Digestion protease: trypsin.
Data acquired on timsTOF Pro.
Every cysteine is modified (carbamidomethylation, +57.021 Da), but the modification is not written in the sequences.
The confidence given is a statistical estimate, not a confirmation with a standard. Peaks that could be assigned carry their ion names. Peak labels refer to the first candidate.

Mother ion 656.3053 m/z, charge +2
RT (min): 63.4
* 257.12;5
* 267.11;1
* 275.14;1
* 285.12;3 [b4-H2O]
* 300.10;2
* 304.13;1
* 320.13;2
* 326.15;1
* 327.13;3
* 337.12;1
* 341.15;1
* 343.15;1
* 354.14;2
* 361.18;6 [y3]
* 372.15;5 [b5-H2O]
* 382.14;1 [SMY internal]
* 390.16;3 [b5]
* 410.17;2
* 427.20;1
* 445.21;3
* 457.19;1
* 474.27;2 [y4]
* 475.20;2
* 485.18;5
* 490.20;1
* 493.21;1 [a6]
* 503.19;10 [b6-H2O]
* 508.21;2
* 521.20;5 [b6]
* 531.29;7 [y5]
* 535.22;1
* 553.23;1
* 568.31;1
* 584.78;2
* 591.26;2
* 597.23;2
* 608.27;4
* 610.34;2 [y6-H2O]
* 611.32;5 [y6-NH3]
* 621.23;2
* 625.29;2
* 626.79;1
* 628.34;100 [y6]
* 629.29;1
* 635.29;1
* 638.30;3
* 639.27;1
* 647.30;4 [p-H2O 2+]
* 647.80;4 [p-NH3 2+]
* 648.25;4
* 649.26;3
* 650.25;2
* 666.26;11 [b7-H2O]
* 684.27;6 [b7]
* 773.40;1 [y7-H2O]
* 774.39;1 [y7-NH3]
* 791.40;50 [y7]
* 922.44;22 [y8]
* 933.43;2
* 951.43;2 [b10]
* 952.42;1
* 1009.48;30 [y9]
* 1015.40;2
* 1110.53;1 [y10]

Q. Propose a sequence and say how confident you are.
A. SGGTSMYPGIADR
Posterior probability: 99%

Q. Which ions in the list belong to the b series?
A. b5, b6, b7 and b10.

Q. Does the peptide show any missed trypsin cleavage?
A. None were missed.

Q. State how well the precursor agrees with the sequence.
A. The error is +2.7 ppm, given a calculated m/z of 656.3035.

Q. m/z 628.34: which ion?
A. Peak at m/z 628.34, assigned y6: the last 6 residues (PGIADR), charge 1+.